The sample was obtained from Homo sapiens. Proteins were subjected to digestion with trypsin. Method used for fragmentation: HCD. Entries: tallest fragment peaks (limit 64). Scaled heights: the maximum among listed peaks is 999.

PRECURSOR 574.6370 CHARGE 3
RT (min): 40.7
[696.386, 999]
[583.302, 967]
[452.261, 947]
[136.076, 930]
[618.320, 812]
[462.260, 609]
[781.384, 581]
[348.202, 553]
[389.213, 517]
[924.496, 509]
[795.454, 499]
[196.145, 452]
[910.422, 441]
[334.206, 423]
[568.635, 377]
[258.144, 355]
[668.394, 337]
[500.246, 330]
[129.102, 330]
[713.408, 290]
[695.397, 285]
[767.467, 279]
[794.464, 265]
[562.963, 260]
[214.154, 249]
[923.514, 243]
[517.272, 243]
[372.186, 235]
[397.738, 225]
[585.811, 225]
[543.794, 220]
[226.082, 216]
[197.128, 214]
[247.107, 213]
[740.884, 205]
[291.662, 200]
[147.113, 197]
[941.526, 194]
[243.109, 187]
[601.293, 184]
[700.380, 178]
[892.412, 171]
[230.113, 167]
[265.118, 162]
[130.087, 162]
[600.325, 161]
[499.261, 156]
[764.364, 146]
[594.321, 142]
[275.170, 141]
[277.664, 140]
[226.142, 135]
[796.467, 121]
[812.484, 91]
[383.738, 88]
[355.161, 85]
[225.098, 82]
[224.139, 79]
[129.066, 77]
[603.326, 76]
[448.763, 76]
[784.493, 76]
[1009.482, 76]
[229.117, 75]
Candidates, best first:
  QLARMLVEYTQNQK (high)
Calculated monoisotopic mass: 1720.8930 Da | Protein match: Regulation of nuclear pre-mRNA domain-containing protein 1B (RPRD1B, Q9NQG5) | Residues: 253-266 | Order not shown by the fragments: Q1-L2, A3-M5
Ions assigned: 147.11 -> y1+ | 275.17 -> y2+ | 389.21 -> y3+ | 517.27 -> y4+ | 618.32 -> y5+ | 781.38 -> y6+ | 910.42 -> y7+ | 1009.48 -> y8+ | 740.88 -> y12++ | 600.33 -> b5+ | 713.41 -> b6+ | 812.48 -> b7+ | 941.53 -> b8+ | 603.33 -> b10++ | 129.10 -> y1-H2O+ | 130.09 -> y1-NH3+ | 258.14 -> y2-NH3+ | 372.19 -> y3-NH3+ | 499.26 -> y4-H2O+ | 500.25 -> y4-NH3+ | 601.29 -> y5-NH3+ | 764.36 -> y6-NH3+ | 892.41 -> y7-H2O+ | 224.14 -> b2-H2O+ | 452.26 -> b4-NH3+ | 226.14 -> b4-H2O++ | 583.30 -> b5-NH3+ | 291.66 -> b5-H2O++ | 695.40 -> b6-H2O+ | 696.39 -> b6-NH3+ | 348.20 -> b6-H2O++ | 794.46 -> b7-H2O+ | 795.45 -> b7-NH3+ | 397.74 -> b7-H2O++ | 923.51 -> b8-H2O+ | 924.50 -> b8-NH3+ | 462.26 -> b8-H2O++ | 543.79 -> b9-H2O++ | 594.32 -> b10-H2O++ | 214.15 -> a2+ | 568.64 -> parent-H2O+++ | 229.12 -> VE internal | 230.11 -> TQ internal | 243.11 -> QN internal | 247.11 -> YT-H2O internal | 265.12 -> YT internal | 136.08 -> imm Y